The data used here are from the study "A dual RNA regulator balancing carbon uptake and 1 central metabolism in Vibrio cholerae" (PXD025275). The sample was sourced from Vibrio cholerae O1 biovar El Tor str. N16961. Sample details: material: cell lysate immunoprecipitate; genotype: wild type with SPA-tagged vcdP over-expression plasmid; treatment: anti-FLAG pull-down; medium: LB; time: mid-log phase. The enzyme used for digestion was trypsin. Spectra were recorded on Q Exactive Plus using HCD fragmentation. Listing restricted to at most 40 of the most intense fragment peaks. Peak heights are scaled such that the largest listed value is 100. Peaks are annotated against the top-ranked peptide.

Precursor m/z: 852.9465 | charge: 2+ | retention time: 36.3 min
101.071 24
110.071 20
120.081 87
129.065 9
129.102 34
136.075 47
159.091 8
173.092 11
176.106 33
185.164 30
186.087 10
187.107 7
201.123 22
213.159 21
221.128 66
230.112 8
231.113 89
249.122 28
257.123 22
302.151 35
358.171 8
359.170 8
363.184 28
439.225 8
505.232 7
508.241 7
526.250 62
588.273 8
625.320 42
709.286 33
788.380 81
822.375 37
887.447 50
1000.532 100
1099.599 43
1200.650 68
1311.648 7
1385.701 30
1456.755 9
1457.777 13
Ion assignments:
immonium Q	101.071
immonium F	120.081
internal-AG	129.065
y1-H2O	129.102
immonium Y	136.075
internal-TA	173.092
internal-VL-CO	185.164
internal-GQ	186.087
internal-TV	201.123
internal-VL	213.159
a2	221.128
internal-QT	230.112
b2-H2O	231.113
b2	249.122
internal-AGQ	257.123
b3-H2O	302.151
internal-TAGQ	358.171
b4-H2O	359.170
y3	363.184
y4-H2O	508.241
y4	526.250
b6-H2O	588.273
y5	625.320
y6	788.380
y7	887.447
y8	1000.532
y9	1099.599
y10	1200.650
y13	1456.755
Candidate sequences: {"FTAGQTVLVYVYTDK": 0.99}
Mods: none
Monoisotopic mass: 1703.8770 Da
Error: +0.8 ppm
Bonds covered: 9 of 14
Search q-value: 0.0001
Protein: S1 motif domain-containing protein (VC_1503, Q9KRY0)
Position in protein: 129-143
Species: Vibrio cholerae
Observed mass: 1703.878 Da
Residues whose order the peaks leave open: F1-T2, A3-Q5, T13-K15